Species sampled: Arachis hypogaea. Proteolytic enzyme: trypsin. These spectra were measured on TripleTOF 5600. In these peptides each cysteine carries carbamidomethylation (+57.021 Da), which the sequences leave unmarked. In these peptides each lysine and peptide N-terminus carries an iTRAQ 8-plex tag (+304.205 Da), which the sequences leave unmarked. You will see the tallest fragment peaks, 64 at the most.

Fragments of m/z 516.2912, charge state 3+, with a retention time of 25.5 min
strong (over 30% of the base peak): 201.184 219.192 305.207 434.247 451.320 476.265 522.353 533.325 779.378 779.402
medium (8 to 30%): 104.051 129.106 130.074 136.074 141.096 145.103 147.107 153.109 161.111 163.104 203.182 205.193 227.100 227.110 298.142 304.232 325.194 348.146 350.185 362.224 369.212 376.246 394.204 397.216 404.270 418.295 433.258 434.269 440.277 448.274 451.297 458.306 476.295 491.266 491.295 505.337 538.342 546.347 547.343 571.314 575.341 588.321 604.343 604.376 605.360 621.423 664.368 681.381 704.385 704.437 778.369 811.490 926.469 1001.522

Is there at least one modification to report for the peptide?
No, nothing to report.

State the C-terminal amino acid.
K, lysine.

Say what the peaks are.
451.320 y1, 522.353 y2, 621.423 y3, 434.247 b1, 533.325 b2, 664.368 b3, 779.402 b4, 926.469 b5, 376.246 y4-NH3++, 433.258 y5-H2O++, 505.337 a2, 104.051 M immonium

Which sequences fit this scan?
EVMDFVAK
Probability correct: 0.99
Next best: none in contention

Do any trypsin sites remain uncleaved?
Missed cleavages: none.

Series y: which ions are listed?
y1, y2 and y3.

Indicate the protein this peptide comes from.
4-coumarate--CoA ligase-like (Ahy_A02g010053, A0A445EJ09), residues 502 to 509; it is shared, with other genes numbering 1.

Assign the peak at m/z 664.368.
The ion b3 gives the peak at m/z 664.368; it corresponds to the first 3 residues (EVM), charge 1+.